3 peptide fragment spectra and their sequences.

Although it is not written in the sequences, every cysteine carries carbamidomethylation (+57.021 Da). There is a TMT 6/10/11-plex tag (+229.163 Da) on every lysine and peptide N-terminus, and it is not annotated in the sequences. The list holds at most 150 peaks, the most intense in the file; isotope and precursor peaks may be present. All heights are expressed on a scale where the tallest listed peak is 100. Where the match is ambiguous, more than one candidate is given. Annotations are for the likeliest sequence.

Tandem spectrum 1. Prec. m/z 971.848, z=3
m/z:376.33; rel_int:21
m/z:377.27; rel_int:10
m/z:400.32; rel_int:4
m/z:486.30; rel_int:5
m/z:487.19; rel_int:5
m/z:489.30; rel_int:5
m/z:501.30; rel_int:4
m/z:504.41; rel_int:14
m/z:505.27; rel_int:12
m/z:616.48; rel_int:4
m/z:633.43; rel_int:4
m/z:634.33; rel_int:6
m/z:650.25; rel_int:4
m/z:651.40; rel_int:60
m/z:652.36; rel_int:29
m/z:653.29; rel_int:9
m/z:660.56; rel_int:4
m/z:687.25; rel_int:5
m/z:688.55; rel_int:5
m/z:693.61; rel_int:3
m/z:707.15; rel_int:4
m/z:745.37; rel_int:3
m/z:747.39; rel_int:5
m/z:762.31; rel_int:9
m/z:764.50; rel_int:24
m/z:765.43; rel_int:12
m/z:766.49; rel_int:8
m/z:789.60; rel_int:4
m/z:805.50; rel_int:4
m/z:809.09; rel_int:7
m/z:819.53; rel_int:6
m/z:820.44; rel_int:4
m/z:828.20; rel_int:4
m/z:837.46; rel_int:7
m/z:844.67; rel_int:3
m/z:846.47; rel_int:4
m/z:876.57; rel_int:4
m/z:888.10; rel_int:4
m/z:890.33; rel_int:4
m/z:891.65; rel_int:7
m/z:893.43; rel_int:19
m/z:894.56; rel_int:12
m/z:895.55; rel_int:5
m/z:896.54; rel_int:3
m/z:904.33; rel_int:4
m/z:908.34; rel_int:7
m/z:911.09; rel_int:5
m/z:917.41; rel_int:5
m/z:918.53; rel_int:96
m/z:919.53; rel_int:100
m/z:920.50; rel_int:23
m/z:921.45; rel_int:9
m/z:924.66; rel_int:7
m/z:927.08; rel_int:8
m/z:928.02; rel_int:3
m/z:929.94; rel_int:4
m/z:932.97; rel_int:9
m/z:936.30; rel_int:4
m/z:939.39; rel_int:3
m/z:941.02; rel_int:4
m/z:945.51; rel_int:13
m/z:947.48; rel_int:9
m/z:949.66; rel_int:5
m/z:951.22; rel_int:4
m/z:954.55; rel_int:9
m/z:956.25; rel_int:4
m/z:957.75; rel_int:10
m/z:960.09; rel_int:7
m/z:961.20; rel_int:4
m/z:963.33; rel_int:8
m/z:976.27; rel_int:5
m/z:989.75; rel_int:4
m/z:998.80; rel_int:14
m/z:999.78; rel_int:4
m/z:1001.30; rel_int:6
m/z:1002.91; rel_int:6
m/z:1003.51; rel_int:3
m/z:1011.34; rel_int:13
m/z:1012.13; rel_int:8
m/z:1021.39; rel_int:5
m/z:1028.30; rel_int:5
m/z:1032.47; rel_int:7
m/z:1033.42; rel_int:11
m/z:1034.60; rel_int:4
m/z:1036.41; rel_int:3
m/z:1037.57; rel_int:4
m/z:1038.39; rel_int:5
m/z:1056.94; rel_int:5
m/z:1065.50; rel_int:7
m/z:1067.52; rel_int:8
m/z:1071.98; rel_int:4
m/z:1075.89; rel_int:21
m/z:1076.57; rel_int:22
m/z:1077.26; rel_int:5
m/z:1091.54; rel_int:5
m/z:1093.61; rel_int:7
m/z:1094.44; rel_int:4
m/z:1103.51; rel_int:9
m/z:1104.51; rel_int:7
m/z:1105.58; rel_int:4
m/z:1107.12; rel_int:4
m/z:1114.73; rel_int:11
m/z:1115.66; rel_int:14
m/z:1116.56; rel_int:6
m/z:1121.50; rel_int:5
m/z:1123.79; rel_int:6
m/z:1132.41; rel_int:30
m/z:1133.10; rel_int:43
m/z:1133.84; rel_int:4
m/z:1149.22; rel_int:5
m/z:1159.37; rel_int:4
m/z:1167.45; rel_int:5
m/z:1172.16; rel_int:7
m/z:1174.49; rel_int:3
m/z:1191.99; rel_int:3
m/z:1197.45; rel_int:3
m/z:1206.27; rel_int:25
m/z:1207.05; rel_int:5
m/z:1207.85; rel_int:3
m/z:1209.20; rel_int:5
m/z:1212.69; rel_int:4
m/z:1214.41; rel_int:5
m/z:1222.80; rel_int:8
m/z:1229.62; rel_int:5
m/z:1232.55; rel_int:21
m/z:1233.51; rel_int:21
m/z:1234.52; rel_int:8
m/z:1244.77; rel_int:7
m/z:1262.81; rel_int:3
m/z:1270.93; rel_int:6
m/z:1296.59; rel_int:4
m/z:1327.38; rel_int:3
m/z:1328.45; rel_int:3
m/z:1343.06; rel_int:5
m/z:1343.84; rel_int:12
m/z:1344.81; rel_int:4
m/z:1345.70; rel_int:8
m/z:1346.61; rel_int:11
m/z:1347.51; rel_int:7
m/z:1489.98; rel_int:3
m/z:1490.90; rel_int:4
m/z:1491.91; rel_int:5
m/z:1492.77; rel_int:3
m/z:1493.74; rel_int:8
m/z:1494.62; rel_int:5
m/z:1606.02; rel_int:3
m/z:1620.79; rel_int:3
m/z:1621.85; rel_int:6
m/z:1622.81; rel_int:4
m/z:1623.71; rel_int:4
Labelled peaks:
  376.33 y1 +K
  504.41 y2 +Q
  651.40 y3 +F
  764.50 y4 +I
  893.43 y5 +E
  1093.61 y7 +EA
  998.80 y15^2
  400.32 b2 +AV
  501.30 b3 +T
  762.31 b5 +NF
  819.53 b6 +G
  918.53 b7 +V
  1114.73 b9 +PV
  1011.34 b17^2
  1075.89 b18^2 +E
  1132.41 b19^2 +I
  633.43 y3-H2O
  947.48 y6-NH3
  1076.57 y17^2 or y7-NH3
  652.36 y3 iso1
  765.43 y4 iso1
  820.44 b6 iso1
  894.56 y5 iso1
  1094.44 y7 iso1
Rank 1: AVTNFGVPVEVFDSEEAEIFQK (near certain, 99%)
Calculated mass: 2912.5213 Da | Bonds covered: 12 of 21 | Organism: Homo sapiens

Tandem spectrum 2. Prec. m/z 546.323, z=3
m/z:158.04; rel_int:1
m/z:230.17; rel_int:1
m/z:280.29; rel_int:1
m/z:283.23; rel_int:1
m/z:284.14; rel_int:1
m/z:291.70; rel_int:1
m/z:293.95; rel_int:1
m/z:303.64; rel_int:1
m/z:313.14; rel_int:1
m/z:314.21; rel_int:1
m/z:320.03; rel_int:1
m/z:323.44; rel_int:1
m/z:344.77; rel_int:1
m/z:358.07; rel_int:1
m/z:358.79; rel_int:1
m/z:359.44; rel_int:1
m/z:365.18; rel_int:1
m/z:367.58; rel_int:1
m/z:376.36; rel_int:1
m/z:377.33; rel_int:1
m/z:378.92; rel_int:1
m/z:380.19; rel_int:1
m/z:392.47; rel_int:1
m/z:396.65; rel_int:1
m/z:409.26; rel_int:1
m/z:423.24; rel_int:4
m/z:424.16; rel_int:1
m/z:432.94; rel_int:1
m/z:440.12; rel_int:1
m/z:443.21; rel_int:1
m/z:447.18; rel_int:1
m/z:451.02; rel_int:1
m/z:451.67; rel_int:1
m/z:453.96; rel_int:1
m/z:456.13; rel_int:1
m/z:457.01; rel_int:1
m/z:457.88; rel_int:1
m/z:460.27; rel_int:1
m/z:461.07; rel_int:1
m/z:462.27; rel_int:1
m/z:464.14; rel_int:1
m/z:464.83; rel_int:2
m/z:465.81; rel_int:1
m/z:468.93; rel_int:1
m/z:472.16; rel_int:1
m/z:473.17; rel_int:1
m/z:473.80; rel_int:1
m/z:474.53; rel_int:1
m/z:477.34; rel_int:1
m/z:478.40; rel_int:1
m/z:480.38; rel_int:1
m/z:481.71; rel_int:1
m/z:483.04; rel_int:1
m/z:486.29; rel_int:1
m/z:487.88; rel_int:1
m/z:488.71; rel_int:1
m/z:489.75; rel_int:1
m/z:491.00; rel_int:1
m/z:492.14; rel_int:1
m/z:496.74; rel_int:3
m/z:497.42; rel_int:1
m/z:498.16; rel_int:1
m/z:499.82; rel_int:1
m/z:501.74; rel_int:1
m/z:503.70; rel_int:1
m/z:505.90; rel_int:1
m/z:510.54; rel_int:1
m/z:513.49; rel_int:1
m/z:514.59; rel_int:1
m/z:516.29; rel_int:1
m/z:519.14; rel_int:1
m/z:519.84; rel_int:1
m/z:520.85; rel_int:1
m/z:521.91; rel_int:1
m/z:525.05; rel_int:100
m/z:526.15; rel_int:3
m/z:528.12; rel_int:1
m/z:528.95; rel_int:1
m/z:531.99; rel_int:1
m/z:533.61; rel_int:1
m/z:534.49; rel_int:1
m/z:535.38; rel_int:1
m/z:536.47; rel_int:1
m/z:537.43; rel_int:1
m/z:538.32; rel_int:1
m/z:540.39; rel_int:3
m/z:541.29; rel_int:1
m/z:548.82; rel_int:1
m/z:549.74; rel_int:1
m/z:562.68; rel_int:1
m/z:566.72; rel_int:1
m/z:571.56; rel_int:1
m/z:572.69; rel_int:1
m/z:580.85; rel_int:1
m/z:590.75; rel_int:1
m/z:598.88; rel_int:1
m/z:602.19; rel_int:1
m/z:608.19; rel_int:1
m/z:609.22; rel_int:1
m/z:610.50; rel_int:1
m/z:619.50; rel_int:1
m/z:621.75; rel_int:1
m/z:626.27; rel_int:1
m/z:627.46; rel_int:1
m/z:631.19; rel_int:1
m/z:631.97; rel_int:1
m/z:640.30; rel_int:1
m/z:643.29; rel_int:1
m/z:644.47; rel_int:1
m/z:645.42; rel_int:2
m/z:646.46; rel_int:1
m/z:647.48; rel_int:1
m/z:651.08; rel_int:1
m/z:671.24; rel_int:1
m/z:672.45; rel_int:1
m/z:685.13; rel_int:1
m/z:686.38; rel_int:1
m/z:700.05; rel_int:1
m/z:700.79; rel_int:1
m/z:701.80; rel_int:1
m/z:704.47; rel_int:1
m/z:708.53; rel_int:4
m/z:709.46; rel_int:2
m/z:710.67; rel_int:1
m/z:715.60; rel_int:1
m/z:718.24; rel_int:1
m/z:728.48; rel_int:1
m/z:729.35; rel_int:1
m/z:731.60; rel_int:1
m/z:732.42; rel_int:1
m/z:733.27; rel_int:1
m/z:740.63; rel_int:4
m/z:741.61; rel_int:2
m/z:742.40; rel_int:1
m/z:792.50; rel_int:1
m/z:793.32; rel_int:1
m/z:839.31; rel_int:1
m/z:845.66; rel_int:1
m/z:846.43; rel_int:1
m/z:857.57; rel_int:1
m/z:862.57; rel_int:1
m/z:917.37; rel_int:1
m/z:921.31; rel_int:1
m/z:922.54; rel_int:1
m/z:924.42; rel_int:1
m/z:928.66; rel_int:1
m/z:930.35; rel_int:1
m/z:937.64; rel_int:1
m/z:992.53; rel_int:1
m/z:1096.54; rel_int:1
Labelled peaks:
  645.42 y4
  423.24 b3^2 +KEE
  496.74 b4^2 +M(ox)
  540.39 precursor-H2O^3
  646.46 y4 iso1
Rank 1: KEEM(ox)PATK (very likely, 90%)
Calculated mass: 1635.9474 Da | Bonds covered: 2 of 7 | Organism: Homo sapiens

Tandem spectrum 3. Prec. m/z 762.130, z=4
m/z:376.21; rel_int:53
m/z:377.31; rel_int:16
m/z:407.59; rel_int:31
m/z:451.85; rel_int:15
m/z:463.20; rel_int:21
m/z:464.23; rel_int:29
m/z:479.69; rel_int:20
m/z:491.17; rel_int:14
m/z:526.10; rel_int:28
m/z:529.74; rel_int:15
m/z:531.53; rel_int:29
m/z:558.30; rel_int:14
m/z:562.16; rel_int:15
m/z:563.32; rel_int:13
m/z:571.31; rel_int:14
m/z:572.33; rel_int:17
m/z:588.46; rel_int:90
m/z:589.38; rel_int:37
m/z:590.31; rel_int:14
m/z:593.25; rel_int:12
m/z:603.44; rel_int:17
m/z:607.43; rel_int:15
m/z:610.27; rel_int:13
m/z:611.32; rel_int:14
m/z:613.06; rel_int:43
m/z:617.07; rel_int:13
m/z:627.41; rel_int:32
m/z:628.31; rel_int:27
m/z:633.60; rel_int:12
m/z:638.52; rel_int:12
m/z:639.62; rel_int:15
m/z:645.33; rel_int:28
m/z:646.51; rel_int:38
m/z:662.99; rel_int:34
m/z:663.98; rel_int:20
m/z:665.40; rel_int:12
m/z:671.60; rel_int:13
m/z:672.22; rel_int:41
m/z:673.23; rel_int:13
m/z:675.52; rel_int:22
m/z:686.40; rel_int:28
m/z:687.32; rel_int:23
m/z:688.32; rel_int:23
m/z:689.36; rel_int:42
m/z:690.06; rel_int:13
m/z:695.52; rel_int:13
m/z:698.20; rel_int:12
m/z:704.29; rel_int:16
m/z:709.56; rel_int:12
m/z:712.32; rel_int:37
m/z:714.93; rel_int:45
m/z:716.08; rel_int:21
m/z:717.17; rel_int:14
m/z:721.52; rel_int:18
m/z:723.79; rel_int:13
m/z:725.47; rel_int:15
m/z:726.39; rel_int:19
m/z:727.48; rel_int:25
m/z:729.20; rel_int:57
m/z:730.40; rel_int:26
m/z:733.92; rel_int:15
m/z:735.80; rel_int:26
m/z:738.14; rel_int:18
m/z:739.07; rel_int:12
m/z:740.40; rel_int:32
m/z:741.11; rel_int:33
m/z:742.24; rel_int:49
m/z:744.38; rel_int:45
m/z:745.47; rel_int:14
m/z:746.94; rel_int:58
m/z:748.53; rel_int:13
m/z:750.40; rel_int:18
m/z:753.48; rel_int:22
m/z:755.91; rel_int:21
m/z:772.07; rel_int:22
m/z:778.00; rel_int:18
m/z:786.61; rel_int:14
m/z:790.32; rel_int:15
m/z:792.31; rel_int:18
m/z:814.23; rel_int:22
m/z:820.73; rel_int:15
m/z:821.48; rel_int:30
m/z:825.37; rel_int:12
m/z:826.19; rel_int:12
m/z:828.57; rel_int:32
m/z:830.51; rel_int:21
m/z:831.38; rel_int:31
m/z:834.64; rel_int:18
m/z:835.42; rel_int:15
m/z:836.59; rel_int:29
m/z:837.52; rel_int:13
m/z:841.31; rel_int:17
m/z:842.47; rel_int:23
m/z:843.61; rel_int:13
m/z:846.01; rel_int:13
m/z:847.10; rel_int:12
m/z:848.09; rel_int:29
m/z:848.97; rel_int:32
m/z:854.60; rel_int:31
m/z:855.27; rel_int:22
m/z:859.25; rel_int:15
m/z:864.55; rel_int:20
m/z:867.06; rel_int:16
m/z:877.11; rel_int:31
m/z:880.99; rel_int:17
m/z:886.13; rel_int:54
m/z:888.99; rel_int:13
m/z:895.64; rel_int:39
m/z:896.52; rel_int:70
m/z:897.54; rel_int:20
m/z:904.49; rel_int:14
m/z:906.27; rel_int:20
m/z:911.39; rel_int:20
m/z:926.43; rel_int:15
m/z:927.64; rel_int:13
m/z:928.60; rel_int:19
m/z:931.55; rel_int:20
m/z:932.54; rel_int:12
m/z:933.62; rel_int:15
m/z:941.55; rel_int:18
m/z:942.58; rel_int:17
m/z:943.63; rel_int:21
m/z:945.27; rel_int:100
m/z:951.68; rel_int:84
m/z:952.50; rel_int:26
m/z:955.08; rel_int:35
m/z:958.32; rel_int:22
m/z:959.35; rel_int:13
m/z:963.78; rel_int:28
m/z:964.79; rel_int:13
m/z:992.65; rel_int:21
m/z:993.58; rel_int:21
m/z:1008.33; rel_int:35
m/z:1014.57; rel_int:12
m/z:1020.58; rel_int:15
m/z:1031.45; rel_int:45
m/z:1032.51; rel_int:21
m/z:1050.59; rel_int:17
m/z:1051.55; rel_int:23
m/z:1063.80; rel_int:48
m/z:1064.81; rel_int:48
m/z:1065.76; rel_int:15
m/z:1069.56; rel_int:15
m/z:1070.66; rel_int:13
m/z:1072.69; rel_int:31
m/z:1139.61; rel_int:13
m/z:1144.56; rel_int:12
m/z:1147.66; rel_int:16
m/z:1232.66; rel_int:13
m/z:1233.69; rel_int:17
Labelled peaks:
  704.29 y6
  646.51 y9^2 +DDK
  772.07 y11^2 +NH
  821.48 y12^2 +V
  886.13 y13^2 +E
  951.68 y14^2 +M
  1008.33 y15^2 +L
  1072.69 y16^2 +E
  645.33 b4
  831.38 b5 +W
  1031.45 b7 +AE
  1144.56 b8 +L
  1032.51 b7 iso1
Rank 1: GEDNWAELMEVNHDDKVVTTER (near certain, 99%)
Calculated mass: 3044.4915 Da | Bonds covered: 10 of 21 | Organism: Homo sapiens

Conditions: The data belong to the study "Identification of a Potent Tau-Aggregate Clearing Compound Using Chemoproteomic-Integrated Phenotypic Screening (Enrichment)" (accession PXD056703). Sample from Homo sapiens. Experimental condition: strain: SH-SY5Y; material: cell lysate; extract: streptavidin enrichment of probe-labelled proteins. For digestion, trypsin was used. The fragmentation method was CID, and the measurements were made on Orbitrap Fusion Lumos. Fragment masses are of low resolution, good to about 0.5 m/z.